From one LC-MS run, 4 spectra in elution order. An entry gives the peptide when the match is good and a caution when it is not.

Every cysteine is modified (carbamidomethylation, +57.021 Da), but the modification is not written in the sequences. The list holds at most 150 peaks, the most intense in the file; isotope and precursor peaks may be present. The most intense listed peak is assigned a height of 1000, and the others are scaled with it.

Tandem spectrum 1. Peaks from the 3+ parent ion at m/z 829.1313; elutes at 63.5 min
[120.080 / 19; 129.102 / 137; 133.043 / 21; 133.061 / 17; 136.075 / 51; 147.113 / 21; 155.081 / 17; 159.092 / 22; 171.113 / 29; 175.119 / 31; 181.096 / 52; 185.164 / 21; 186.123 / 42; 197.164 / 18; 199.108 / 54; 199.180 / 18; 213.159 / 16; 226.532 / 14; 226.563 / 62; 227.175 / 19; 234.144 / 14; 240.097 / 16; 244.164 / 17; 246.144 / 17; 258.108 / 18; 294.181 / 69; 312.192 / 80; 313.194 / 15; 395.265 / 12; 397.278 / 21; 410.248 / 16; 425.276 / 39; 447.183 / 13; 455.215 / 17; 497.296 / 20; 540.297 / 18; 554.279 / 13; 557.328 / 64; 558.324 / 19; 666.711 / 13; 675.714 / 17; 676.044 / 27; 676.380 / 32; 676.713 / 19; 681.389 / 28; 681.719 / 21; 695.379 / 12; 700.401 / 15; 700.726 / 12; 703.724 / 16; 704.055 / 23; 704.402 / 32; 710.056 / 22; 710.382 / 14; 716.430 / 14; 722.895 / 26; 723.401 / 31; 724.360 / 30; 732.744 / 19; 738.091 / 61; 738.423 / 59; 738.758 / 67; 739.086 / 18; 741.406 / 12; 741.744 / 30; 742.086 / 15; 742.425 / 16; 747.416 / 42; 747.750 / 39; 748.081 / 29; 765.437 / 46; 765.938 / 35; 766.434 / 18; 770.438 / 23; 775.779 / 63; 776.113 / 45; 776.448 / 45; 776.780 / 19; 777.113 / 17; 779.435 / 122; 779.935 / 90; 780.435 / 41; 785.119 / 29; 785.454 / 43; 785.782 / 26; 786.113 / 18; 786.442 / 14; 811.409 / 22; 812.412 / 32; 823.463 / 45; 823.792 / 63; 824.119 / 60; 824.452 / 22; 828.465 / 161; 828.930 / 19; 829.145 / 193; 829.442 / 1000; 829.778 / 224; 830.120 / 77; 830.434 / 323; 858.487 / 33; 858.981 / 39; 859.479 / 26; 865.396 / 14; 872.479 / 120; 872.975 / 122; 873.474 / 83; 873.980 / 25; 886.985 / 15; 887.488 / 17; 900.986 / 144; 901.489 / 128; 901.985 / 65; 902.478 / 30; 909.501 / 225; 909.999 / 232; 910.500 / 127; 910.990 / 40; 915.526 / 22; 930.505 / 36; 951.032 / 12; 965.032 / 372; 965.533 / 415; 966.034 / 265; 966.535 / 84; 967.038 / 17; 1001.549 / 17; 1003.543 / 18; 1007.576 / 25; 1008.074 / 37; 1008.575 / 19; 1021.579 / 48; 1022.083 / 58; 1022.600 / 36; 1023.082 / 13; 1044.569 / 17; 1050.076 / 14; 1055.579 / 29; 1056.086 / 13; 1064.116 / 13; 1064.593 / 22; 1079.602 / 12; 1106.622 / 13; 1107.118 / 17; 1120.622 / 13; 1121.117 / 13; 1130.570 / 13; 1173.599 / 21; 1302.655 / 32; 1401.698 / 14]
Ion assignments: 133.061 y1 | 246.144 y2 | 557.328 y5 | 410.248 b4 | 722.895 b14++ | 779.435 b15++ | 872.479 b16++ | 900.986 b17++ | 965.032 b18++ | 1120.622 b21++ | 540.297 y5-NH3 | 1003.543 b9-NH3 | 770.438 b15-H2O++ | 1055.579 b20-NH3++ | 129.102 a2 | 823.463 precursor-NH3+++ | 294.181 PTL-H2O internal | 312.192 PTL internal | 425.276 PTLI internal | 136.075 Y immonium | 159.092 W immonium | 313.194 PTL internal M+1 | 723.401 b14++ M+1 | 779.935 b15++ M+1 | 780.435 b15++ M+2 | 823.792 precursor-NH3+++ M+1 | 824.119 precursor-NH3+++ M+2 | 824.452 precursor-NH3+++ M+3 | 872.975 b16++ M+1 | 873.474 b16++ M+2 | 873.980 b16++ M+3 | 901.489 b17++ M+1 | 901.985 b17++ M+2 | 965.533 b18++ M+1 | 966.034 b18++ M+2 | 966.535 b18++ M+3 | 1056.086 b20-NH3++ M+1 | 1121.117 b21++ M+1
Sequence: GVPRPRPPYPAQAGLWGKPTLIN, 90%
Modified residues: none | Formula: C116H181N33O28 | Organism: Fervidobacterium pennivorans | Measured neutral mass: 2484.372 Da | Specificity: one end was not made by the enzyme

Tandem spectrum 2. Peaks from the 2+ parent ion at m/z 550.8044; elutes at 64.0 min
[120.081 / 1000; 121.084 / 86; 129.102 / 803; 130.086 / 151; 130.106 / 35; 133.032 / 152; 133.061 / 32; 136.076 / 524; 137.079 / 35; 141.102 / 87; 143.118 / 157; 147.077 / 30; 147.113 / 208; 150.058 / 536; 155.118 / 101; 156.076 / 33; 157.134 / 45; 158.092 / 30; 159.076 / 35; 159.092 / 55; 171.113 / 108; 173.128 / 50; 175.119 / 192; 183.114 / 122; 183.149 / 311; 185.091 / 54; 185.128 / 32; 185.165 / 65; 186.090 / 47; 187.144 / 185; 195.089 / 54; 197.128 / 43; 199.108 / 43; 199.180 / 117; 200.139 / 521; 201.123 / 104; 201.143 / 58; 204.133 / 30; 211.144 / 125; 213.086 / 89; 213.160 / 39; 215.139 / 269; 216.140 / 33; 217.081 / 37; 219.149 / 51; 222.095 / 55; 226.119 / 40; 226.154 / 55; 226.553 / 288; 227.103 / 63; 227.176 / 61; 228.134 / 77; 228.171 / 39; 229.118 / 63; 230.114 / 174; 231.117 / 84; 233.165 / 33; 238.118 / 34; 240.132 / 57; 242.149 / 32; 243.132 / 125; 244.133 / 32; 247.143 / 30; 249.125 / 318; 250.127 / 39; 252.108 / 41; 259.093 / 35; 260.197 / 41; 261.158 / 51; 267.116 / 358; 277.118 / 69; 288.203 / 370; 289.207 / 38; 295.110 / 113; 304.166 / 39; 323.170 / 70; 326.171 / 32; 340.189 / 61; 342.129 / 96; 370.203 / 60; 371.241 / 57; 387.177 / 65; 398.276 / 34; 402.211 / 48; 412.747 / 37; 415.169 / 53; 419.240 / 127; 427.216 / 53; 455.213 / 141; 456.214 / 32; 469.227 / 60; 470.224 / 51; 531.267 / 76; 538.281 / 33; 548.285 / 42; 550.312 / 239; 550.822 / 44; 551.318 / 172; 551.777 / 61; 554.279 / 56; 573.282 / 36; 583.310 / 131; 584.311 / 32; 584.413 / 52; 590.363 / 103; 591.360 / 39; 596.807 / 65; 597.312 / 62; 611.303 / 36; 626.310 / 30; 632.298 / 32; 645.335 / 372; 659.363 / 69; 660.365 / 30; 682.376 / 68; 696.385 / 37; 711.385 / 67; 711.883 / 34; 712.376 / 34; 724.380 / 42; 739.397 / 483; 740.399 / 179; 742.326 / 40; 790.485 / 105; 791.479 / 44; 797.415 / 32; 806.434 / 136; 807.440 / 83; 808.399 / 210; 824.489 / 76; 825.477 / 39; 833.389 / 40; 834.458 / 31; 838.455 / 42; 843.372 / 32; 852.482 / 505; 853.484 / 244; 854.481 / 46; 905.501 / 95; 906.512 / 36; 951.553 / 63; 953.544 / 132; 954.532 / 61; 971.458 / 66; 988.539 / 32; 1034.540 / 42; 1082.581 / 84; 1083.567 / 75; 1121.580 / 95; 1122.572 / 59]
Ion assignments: 150.058 y1 | 249.125 y2 | 171.113 b2 | 398.276 b4 | 739.397 b7 | 370.203 b7++ | 852.482 b8 | 951.553 b9 | 231.117 y2-H2O | 143.118 a2 | 824.489 a8 | 250.127 y2 M+1 | 740.399 b7 M+1 | 853.484 b8 M+1 | 854.481 b8 M+2
Sequence: IGVKPEDIVM, 35%
Measured neutral mass: 1099.594 Da

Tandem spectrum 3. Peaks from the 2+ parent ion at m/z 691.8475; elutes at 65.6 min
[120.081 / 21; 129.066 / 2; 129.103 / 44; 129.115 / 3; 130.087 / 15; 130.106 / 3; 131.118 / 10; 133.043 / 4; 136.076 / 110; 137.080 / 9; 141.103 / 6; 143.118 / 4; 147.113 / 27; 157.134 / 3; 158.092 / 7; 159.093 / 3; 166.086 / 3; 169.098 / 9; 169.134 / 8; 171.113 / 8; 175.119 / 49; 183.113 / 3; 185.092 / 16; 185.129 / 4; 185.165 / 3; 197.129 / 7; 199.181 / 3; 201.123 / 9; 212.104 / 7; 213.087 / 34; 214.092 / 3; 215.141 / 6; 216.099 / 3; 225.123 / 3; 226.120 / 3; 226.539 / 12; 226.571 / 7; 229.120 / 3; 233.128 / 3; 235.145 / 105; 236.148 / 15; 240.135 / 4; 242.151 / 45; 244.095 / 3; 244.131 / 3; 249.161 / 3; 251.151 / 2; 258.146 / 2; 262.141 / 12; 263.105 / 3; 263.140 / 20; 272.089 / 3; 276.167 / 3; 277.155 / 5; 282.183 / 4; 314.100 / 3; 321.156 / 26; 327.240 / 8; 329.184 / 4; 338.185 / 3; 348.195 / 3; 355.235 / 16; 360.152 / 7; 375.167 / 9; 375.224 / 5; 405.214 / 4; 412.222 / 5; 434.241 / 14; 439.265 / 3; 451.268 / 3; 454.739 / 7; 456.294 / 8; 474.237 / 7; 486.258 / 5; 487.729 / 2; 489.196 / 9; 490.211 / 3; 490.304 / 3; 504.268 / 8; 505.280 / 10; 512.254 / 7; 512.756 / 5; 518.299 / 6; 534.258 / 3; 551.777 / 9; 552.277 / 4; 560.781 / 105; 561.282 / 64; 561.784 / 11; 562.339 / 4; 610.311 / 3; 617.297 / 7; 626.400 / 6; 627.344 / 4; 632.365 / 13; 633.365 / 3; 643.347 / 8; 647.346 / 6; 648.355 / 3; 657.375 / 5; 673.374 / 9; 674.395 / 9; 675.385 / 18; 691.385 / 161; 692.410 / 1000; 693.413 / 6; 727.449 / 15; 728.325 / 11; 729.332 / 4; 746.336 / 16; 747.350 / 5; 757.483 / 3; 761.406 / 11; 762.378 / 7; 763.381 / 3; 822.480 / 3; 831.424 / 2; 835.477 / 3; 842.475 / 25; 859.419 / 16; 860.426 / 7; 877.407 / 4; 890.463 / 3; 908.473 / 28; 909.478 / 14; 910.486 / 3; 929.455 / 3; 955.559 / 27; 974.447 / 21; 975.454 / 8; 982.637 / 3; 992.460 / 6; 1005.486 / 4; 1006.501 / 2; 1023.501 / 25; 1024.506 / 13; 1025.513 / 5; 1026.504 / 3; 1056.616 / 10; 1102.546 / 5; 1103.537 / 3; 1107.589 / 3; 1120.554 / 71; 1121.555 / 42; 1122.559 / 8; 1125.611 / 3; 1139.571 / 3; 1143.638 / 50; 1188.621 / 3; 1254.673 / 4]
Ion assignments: 147.113 y1 | 262.141 y2 | 375.224 y3 | 504.268 y4 | 632.365 y5 | 761.406 y6 | 908.473 y7 | 454.739 y7++ | 1023.501 y8 | 512.254 y8++ | 1120.554 y9 | 560.781 y9++ | 610.311 y10++ | 263.140 b2 | 129.103 y1-H2O | 130.087 y1-NH3 | 244.131 y2-H2O | 486.258 y4-H2O | 890.463 y7-H2O | 1005.486 y8-H2O | 1102.546 y9-H2O | 551.777 y9-H2O++ | 235.145 a2 | 169.134 VP-CO internal | 185.092 PD-CO internal | 197.129 VP internal | 201.123 ID-CO internal | 213.087 PD internal | 229.120 ID internal | 240.135 EK-H2O internal | 258.146 EK internal | 263.105 DF internal | 405.214 FEK internal | 489.196 PDFE internal | 534.258 FEKE internal | 617.297 PDFEK internal | 746.336 PDFEKE internal | 120.081 F immonium | 136.076 Y immonium | 130.106 y1-H2O M+1 | 137.080 Y immonium M+1 | 214.092 PD internal M+1 | 236.148 a2 M+1 | 512.756 y8++ M+1 | 552.277 y9-H2O++ M+1 | 561.282 y9++ M+1 | 561.784 y9++ M+2 | 633.365 y5 M+1 | 909.478 y7 M+1 | 910.486 y7 M+2 | 1024.506 y8 M+1 | 1025.513 y8 M+2 | 1121.555 y9 M+1 | 1122.559 y9 M+2
Sequence: YVPDFEKEIDK, 99%
Modified residues: none | Formula: C64H95N13O21 | Organism: Fervidobacterium pennivorans | Measured neutral mass: 1381.680 Da | Specificity: one end was not made by the enzyme

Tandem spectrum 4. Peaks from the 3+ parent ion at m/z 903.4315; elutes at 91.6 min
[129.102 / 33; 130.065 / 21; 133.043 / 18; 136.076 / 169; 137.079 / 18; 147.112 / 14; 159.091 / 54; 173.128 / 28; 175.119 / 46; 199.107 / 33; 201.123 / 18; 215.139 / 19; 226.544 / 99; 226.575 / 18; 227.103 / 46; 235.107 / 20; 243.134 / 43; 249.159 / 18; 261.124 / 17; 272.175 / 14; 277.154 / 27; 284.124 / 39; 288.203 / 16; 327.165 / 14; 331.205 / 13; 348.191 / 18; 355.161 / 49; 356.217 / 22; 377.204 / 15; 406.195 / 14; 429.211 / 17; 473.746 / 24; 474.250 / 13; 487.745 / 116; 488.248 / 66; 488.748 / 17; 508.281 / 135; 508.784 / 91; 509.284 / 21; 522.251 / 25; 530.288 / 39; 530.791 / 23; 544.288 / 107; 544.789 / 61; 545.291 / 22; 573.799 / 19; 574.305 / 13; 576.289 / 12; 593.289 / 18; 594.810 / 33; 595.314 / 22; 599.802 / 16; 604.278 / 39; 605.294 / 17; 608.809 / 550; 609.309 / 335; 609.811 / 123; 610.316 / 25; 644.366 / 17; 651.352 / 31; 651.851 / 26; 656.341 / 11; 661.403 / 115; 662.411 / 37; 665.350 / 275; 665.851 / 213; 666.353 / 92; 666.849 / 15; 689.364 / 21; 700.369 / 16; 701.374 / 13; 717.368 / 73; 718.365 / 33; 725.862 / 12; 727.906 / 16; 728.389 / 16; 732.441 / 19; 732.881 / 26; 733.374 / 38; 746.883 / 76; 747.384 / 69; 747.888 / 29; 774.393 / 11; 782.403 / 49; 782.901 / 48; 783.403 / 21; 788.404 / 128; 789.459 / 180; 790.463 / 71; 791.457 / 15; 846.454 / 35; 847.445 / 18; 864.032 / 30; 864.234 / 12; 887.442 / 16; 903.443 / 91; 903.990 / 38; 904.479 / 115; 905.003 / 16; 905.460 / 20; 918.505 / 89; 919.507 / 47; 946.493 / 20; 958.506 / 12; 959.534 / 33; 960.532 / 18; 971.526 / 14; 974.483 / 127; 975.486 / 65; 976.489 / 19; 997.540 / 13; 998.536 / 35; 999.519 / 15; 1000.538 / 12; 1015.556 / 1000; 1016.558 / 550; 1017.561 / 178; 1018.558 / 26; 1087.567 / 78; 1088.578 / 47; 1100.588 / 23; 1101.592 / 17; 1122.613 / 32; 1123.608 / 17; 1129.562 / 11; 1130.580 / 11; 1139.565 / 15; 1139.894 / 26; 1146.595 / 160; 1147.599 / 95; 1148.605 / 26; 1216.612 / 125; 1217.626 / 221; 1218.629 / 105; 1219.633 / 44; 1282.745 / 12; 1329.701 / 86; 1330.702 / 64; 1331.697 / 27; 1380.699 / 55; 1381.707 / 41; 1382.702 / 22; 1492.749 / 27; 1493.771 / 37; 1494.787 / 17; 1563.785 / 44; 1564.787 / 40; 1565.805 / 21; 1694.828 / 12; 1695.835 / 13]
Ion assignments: 147.112 y1 | 377.204 y3 | 733.374 y6 | 846.454 y7 | 959.534 y8 | 1122.613 y9 | 129.102 y1-H2O | 689.364 y11-H2O++ | 133.043 C(cam) immonium | 136.076 Y immonium | 137.079 Y immonium M+1 | 960.532 y8 M+1 | 1123.608 y9 M+1
Sequence: SENTLKCDYTTCLYLLENLTEK, 65%
Measured neutral mass: 2707.273 Da

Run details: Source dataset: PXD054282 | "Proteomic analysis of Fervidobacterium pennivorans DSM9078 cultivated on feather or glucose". Biological source: Fervidobacterium pennivorans DSM 9078. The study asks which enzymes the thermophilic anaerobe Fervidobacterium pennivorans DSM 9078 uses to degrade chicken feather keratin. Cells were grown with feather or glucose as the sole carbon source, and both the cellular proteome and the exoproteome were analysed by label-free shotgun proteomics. The sample: strain: DSM 9078; genome: CP003260. The protein sample was treated with trypsin for digestion. The instrument used was Orbitrap Exploris 480.